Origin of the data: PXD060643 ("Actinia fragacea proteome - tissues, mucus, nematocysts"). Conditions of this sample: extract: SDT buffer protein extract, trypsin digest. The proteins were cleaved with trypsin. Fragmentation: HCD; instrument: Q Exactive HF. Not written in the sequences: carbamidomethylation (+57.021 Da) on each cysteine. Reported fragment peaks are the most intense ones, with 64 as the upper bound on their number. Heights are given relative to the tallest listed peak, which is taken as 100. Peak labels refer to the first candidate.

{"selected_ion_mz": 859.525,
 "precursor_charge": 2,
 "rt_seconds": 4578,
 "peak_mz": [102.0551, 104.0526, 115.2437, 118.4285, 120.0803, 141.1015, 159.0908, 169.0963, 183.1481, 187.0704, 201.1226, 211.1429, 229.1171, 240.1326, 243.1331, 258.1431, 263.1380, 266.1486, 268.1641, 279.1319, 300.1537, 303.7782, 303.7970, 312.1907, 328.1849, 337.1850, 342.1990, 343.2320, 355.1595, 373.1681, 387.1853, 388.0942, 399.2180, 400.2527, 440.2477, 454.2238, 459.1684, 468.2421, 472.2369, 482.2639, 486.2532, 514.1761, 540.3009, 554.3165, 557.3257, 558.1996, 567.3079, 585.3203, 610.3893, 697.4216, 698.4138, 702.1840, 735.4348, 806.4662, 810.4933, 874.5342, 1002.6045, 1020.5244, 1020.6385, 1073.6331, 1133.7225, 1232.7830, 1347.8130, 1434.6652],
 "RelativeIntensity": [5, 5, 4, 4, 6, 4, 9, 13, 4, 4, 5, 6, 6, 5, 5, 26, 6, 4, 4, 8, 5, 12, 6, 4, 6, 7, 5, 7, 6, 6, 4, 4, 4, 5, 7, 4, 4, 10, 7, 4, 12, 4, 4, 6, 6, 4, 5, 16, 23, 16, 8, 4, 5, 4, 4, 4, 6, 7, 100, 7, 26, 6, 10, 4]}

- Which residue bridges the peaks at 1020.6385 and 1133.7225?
  The distance between the peaks is 113.0840, which fits the residue mass of leucine or isoleucine (L/I), 113.0841.

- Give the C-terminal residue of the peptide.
  K = lysine.

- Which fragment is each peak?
  y3 +PVK at 343.23 | y4 +G at 400.25 | y6 +PL at 610.39 | y7 +S at 697.42 | y10 +PIL at 1020.64 | y11 +L at 1133.72 | y12 +V at 1232.78 | y13 +D at 1347.81 | b3 +SGL at 258.14 | b5 +LD at 486.25 | b6 +V at 585.32 | b3-H2O at 240.13 | b5-H2O at 468.24 | b6-H2O at 567.31 | a6 at 557.33 | int. LP-CO at 183.15 | int. LS at 201.12 | int. LP at 211.14 | int. LD at 229.12 | int. PLG at 268.16 | int. LDV at 328.18 | int. LLD at 342.20 | int. GLLD at 399.22

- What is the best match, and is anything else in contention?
  SGLLDVLPILSPLGPVK
Estimated confidence: 0.99